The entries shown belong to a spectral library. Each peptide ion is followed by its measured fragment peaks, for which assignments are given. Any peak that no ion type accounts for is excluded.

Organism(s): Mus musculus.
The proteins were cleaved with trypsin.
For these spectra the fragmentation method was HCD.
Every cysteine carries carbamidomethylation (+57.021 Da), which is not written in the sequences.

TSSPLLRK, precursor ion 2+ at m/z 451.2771
m/z=112.087 ab=30 ann=immonium R-NH3
m/z=129.102 ab=388 ann=y1-H2O
m/z=130.086 ab=193 ann=y1-NH3
m/z=147.077 ab=50 ann=int. SS-CO
m/z=147.113 ab=220 ann=y1
m/z=157.061 ab=59 ann=int. SS-H2O
m/z=157.097 ab=96 ann=int. SP-CO
m/z=161.092 ab=408 ann=a2
m/z=167.082 ab=27 ann=int. SP-H2O
m/z=171.077 ab=503 ann=b2-H2O
m/z=175.072 ab=41 ann=int. SS
m/z=183.149 ab=140 ann=int. PL-CO
m/z=185.092 ab=86 ann=int. SP
m/z=189.087 ab=205 ann=b2
m/z=211.144 ab=111 ann=int. PL
m/z=258.109 ab=130 ann=b3-H2O
m/z=265.195 ab=32 ann=y4++
m/z=270.193 ab=25 ann=int. LR
m/z=280.166 ab=67 ann=int. SPL-H2O
m/z=286.188 ab=63 ann=y2-NH3
m/z=298.176 ab=52 ann=int. SPL
m/z=303.214 ab=67 ann=y2
m/z=313.721 ab=602 ann=y5++
m/z=348.231 ab=83 ann=y6-H2O++
m/z=357.237 ab=157 ann=y6++
m/z=399.271 ab=65 ann=y3-NH3
m/z=400.753 ab=23 ann=y7++
m/z=416.298 ab=294 ann=y3
m/z=480.329 ab=64 ann=int. PLLR
m/z=512.354 ab=30 ann=y4-NH3
m/z=529.382 ab=403 ann=y4
m/z=609.408 ab=77 ann=y5-NH3
m/z=626.435 ab=1000 ann=y5
m/z=695.456 ab=29 ann=y6-H2O
m/z=696.439 ab=41 ann=y6-NH3
m/z=713.467 ab=485 ann=y6
m/z=800.499 ab=198 ann=y7
Confidence in the match: confident

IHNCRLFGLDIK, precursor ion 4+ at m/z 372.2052
m/z=110.072 ab=667 ann=immonium H
m/z=112.087 ab=39 ann=immonium R-NH3
m/z=120.081 ab=684 ann=immonium F
m/z=129.102 ab=492 ann=y1-H2O
m/z=130.086 ab=722 ann=y1-NH3
m/z=143.118 ab=82 ann=int. GL-CO
m/z=147.113 ab=1000 ann=y1
m/z=171.113 ab=39 ann=int. GL
m/z=188.116 ab=28 ann=y3++
m/z=201.123 ab=490 ann=int. LD-CO
m/z=223.155 ab=153 ann=a2
m/z=229.118 ab=51 ann=int. LD
m/z=242.186 ab=78 ann=y2-H2O
m/z=251.150 ab=497 ann=b2
m/z=252.109 ab=53 ann=int. HN
m/z=260.197 ab=641 ann=y2
m/z=275.080 ab=36 ann=int. NC
m/z=286.140 ab=62 ann=int. GLD
m/z=332.651 ab=33 ann=b5-NH3++
m/z=341.166 ab=588 ann=b5++
m/z=357.213 ab=53 ann=y3-H2O
m/z=358.197 ab=30 ann=y3-NH3
m/z=365.193 ab=42 ann=b3
m/z=375.224 ab=382 ann=y3
m/z=397.708 ab=197 ann=b6++
m/z=431.182 ab=182 ann=int. NCR
m/z=471.243 ab=69 ann=b7++
m/z=488.308 ab=30 ann=y4
m/z=490.749 ab=31 ann=b8-H2O++
m/z=491.241 ab=28 ann=b8-NH3++
m/z=499.753 ab=239 ann=b8++
m/z=544.267 ab=63 ann=int. NCRL
m/z=545.329 ab=35 ann=y5
m/z=568.241 ab=22 ann=int. HNCR
m/z=653.329 ab=27 ann=a5
m/z=681.322 ab=48 ann=b5
m/z=794.407 ab=24 ann=b6
m/z=998.496 ab=29 ann=b8
Confidence in the match: confident

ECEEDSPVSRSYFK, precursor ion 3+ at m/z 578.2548
m/z=101.108 ab=35 ann=immonium K
m/z=102.055 ab=499 ann=a1
m/z=120.081 ab=641 ann=immonium F
m/z=129.102 ab=1000 ann=y1-H2O
m/z=130.086 ab=505 ann=y1-NH3
m/z=133.043 ab=123 ann=immonium C(cam)
m/z=136.076 ab=266 ann=immonium Y
m/z=147.113 ab=658 ann=y1
m/z=262.085 ab=80 ann=a2
m/z=272.070 ab=382 ann=b2-H2O
m/z=276.171 ab=33 ann=y2-H2O
m/z=290.080 ab=89 ann=b2
m/z=294.181 ab=273 ann=y2
m/z=401.114 ab=28 ann=b3-H2O
m/z=419.125 ab=29 ann=b3
m/z=483.755 ab=44 ann=y8-NH3++
m/z=492.269 ab=278 ann=y8++
m/z=535.784 ab=347 ann=y9++
m/z=593.299 ab=109 ann=y10++
m/z=648.815 ab=31 ann=y11-H2O++
m/z=657.817 ab=41 ann=y11++
m/z=713.333 ab=89 ann=y12-H2O++
m/z=722.341 ab=36 ann=y12++
m/z=787.409 ab=206 ann=y6
m/z=886.475 ab=138 ann=y7
m/z=983.530 ab=269 ann=y8
m/z=1070.558 ab=89 ann=y9
Confidence in the match: confident

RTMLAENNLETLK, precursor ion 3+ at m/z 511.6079
m/z=102.055 ab=437 ann=immonium E
m/z=104.053 ab=62 ann=immonium M
m/z=112.087 ab=43 ann=immonium R-NH3
m/z=129.102 ab=436 ann=y1-H2O
m/z=130.086 ab=312 ann=y1-NH3
m/z=147.113 ab=530 ann=y1
m/z=157.133 ab=40 ann=int. LA-CO
m/z=173.092 ab=44 ann=int. AE-CO
m/z=185.128 ab=38 ann=int. LA
m/z=187.144 ab=165 ann=int. TL-CO
m/z=197.129 ab=40 ann=int. TL-H2O
m/z=200.139 ab=58 ann=int. NL-CO
m/z=201.087 ab=89 ann=int. AE
m/z=213.087 ab=91 ann=int. ET-H2O
m/z=215.139 ab=99 ann=int. TL
m/z=228.134 ab=71 ann=int. NL
m/z=229.093 ab=103 ann=int. NN
m/z=231.097 ab=64 ann=int. ET
m/z=241.129 ab=53 ann=b2-NH3
m/z=242.186 ab=37 ann=y2-H2O
m/z=243.134 ab=89 ann=b4-NH3++
m/z=258.156 ab=118 ann=b2
m/z=260.197 ab=214 ann=y2
m/z=326.171 ab=106 ann=int. LET-H2O
m/z=342.178 ab=72 ann=int. NNL
m/z=343.233 ab=41 ann=y3-H2O
m/z=344.180 ab=78 ann=int. LET
m/z=361.201 ab=222 ann=a3
m/z=361.244 ab=321 ann=y3
m/z=372.170 ab=47 ann=b3-NH3
m/z=389.196 ab=723 ann=b3
m/z=472.276 ab=200 ann=y4-H2O
m/z=474.285 ab=592 ann=a4
m/z=490.287 ab=287 ann=y4
m/z=502.280 ab=1000 ann=b4
m/z=545.322 ab=442 ann=a5
m/z=573.317 ab=760 ann=b5
m/z=603.370 ab=208 ann=y5
m/z=674.364 ab=174 ann=a6
m/z=700.387 ab=55 ann=y6-NH3
m/z=702.359 ab=331 ann=b6
m/z=717.412 ab=154 ann=y6
m/z=814.430 ab=84 ann=y7-NH3
m/z=816.402 ab=166 ann=b7
m/z=831.456 ab=136 ann=y7
m/z=902.449 ab=60 ann=a8
m/z=913.419 ab=93 ann=b8-NH3
m/z=930.445 ab=117 ann=b8
m/z=943.471 ab=65 ann=y8-NH3
m/z=960.499 ab=38 ann=y8
Confidence in the match: confident

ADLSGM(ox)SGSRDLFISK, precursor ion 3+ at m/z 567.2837
m/z=101.108 ab=41 ann=immonium K
m/z=104.053 ab=124 ann=immonium M
m/z=120.081 ab=629 ann=immonium F
m/z=129.102 ab=1000 ann=y1-H2O
m/z=130.087 ab=503 ann=y1-NH3
m/z=147.113 ab=732 ann=y1
m/z=159.077 ab=341 ann=a2
m/z=187.072 ab=408 ann=b2
m/z=216.134 ab=266 ann=y2-H2O
m/z=217.119 ab=32 ann=y2-NH3
m/z=234.145 ab=950 ann=y2
m/z=240.134 ab=84 ann=int. LSG-H2O
m/z=258.145 ab=32 ann=int. LSG
m/z=300.156 ab=78 ann=b3
m/z=347.229 ab=163 ann=y3
m/z=494.298 ab=42 ann=y4
m/z=607.382 ab=39 ann=y5
m/z=625.329 ab=120 ann=y12-CH4SO++
m/z=657.329 ab=71 ann=y12++
m/z=657.831 ab=79 ann=y12++ isotope
m/z=668.846 ab=283 ann=y13-CH4SO++
m/z=700.845 ab=225 ann=y13++
m/z=725.387 ab=42 ann=y14-CH4SO++
m/z=757.390 ab=114 ann=y14++
m/z=1022.558 ab=32 ann=y9
Confidence in the match: confident

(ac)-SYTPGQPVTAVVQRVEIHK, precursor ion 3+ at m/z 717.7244
m/z=101.071 ab=147 ann=immonium Q
m/z=102.055 ab=14 ann=a1
m/z=110.072 ab=245 ann=immonium H
m/z=127.087 ab=27 ann=int. PG-CO
m/z=129.102 ab=83 ann=y1-H2O
m/z=130.086 ab=52 ann=y1-NH3
m/z=136.076 ab=1000 ann=immonium Y
m/z=147.113 ab=91 ann=y1
m/z=155.081 ab=88 ann=int. PG
m/z=169.133 ab=114 ann=int. PV-CO
m/z=171.113 ab=20 ann=int. AV
m/z=173.128 ab=14 ann=int. VT-CO
m/z=181.097 ab=22 ann=int. TP-H2O
m/z=186.087 ab=28 ann=int. GQ
m/z=197.128 ab=62 ann=int. PV
m/z=199.107 ab=24 ann=int. TP
m/z=201.123 ab=18 ann=int. VT
m/z=223.155 ab=14 ann=int. IH-CO
m/z=226.118 ab=15 ann=int. QP
m/z=251.150 ab=43 ann=int. IH
m/z=265.118 ab=38 ann=a2
m/z=266.161 ab=67 ann=y2-H2O
m/z=275.102 ab=316 ann=b2-H2O
m/z=280.165 ab=22 ann=int. PVT-H2O
m/z=283.140 ab=328 ann=int. PGQ
m/z=284.171 ab=135 ann=y2
m/z=293.113 ab=88 ann=b2
m/z=298.176 ab=34 ann=int. PVT
m/z=325.186 ab=20 ann=int. QPV
m/z=366.164 ab=21 ann=a3
m/z=369.212 ab=47 ann=int. PVTA
m/z=376.150 ab=31 ann=b3-H2O
m/z=380.193 ab=44 ann=int. EIH
m/z=384.187 ab=21 ann=int. TPGQ
m/z=394.160 ab=52 ann=b3
m/z=397.256 ab=44 ann=y3
m/z=468.281 ab=29 ann=int. PVTAV
m/z=479.260 ab=24 ann=int. VEIH
m/z=631.371 ab=13 ann=y11-H2O++
m/z=640.376 ab=32 ann=y11++
m/z=689.911 ab=13 ann=y12++
m/z=690.414 ab=14 ann=y12++ isotope
m/z=729.431 ab=35 ann=y13-H2O++
m/z=729.933 ab=40 ann=y13-H2O++ isotope
m/z=738.437 ab=171 ann=y13++
m/z=830.978 ab=29 ann=y15++
m/z=870.499 ab=14 ann=y16-H2O++
m/z=879.504 ab=111 ann=y16++
m/z=909.524 ab=25 ann=y7
m/z=1008.594 ab=67 ann=y8
m/z=1107.662 ab=35 ann=y9
m/z=1178.701 ab=44 ann=y10
m/z=1279.749 ab=67 ann=y11
m/z=1378.810 ab=17 ann=y12
m/z=1458.834 ab=13 ann=y13-NH3
m/z=1475.863 ab=86 ann=y13
m/z=1476.870 ab=90 ann=y13 isotope
Confidence in the match: confident